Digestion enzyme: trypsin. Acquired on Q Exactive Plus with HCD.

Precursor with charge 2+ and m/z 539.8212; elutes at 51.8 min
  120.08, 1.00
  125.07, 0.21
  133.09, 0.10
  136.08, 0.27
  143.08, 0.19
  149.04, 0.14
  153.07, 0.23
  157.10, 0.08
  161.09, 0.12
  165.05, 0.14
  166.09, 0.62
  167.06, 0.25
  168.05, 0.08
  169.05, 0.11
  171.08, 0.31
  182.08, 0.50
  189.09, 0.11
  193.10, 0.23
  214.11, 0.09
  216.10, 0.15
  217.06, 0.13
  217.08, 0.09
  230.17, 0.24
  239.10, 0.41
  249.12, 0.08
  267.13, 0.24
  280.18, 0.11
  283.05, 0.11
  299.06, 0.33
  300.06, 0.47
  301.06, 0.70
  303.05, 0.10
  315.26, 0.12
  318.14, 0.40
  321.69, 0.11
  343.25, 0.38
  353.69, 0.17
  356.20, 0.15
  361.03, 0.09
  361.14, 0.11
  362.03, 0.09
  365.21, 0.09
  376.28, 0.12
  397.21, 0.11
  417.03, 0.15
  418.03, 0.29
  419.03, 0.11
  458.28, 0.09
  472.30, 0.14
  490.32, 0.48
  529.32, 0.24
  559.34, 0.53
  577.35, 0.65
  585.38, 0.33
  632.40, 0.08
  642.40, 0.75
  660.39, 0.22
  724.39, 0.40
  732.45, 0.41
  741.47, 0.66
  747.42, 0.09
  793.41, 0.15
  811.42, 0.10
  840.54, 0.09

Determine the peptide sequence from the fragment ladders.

In neutral form, the 2+ precursor at m/z 539.8212 has a mass of 1077.628 Da.

Stepping through the b ions from the N-terminus, beginning from a proton (1.007):
b1 343.25: +342.24 = L/I with the terminal +229.16
b2 458.28: +115.03 = D
b3 529.32: +71.04 = A
b4 642.40: +113.08 = L/I
b5 741.47: +99.07 = V
b6 840.54: +99.07 = V
End of the b ladder to MH+ - H2O: 220.08 = maybe G + Y; order not shown

These steps get as far as [TMT6plex]-LDALVV<gap 220.08>, leaving the gaps open. Each L may be isoleucine.

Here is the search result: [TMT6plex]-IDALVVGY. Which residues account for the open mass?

220.08 Da is GY, whose residues add up to 220.085.
Whole peptide: calculated 1077.627 Da, measured 1077.628.

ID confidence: 99%
Peak assignments: 182.08 -> y1; 239.10 -> y2; 343.25 -> b1; 458.28 -> b2; 529.32 -> b3; 642.40 -> b4; 741.47 -> b5; 840.54 -> b6; 315.26 -> a1; 136.08 -> Imm-Y; 230.17 -> intact tag